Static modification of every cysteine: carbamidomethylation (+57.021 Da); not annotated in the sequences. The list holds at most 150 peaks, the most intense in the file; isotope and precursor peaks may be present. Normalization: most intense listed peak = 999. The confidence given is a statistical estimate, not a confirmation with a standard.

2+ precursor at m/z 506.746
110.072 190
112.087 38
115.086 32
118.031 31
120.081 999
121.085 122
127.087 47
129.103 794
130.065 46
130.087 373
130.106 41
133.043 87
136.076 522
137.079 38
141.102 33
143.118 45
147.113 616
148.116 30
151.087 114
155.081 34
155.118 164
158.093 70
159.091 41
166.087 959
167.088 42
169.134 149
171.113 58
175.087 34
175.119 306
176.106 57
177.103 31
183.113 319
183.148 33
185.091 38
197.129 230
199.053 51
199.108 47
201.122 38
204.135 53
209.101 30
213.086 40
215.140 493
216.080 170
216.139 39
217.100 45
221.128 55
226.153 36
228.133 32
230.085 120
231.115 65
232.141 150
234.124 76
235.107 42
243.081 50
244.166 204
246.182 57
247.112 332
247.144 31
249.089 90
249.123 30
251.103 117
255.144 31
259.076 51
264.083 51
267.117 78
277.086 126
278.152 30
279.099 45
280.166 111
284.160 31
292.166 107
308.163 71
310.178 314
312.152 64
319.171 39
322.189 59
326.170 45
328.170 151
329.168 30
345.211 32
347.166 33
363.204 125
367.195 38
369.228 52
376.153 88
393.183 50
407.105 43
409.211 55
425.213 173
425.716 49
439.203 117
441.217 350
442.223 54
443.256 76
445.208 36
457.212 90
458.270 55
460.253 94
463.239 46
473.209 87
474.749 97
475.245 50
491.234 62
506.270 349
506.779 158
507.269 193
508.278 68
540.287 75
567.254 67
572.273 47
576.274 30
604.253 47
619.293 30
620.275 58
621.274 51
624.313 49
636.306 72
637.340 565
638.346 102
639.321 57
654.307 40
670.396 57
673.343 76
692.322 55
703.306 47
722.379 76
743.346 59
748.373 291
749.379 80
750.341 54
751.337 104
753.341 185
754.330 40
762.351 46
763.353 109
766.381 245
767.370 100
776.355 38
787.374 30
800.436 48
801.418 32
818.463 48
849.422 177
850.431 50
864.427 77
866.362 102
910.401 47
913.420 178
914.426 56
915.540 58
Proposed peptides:
* VM[Oxidation]EPVMYK (0.99)
Modified residues: oxidation on M2; Chemical formula: C45H73N9O13S2; Theoretical neutral mass: 1011.4769 Da; Intensity explained: 40%; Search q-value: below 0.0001; Protein match: Uncharacterized protein (A0A8R2AQY1)
Annotated peaks:
129.10: y1-18
130.09: y1-17
130.11: y1-18 M+1
136.08: Y immonium
137.08: Y immonium M+1
147.11: y1
148.12: y1 M+1
183.11: b2-64
247.11: b2
292.17: y2-18
308.16: internal EPV-18
310.18: y2
319.17: y5(2+)
326.17: internal EPV
328.17: internal PVM
376.15: b3
409.21: b4-64
425.21: y7-64(2+)
425.72: y7-64(2+) M+1
441.22: y3
442.22: y3 M+1
457.21: y7(2+)
473.21: b4
474.75: precursor-64(2+)
491.23: internal PVMY
508.28: b5-64
540.29: y4
572.27: b5
637.34: y5
638.35: y5 M+1
639.32: b6-64
703.31: b6
748.37: y6-18
749.38: y6-18 M+1
766.38: y6
849.42: y7-64
850.43: y7-64 M+1
913.42: y7
914.43: y7 M+1

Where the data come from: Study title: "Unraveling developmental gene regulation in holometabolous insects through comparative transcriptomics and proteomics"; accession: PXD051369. This one is from Bombyx mori. Experimental condition: material: whole animal; time: pupa, day 3 post-pupation; stage: pupa. Enzyme used for proteolysis: trypsin. Instrument: Orbitrap Exploris 480; fragmentation: HCD.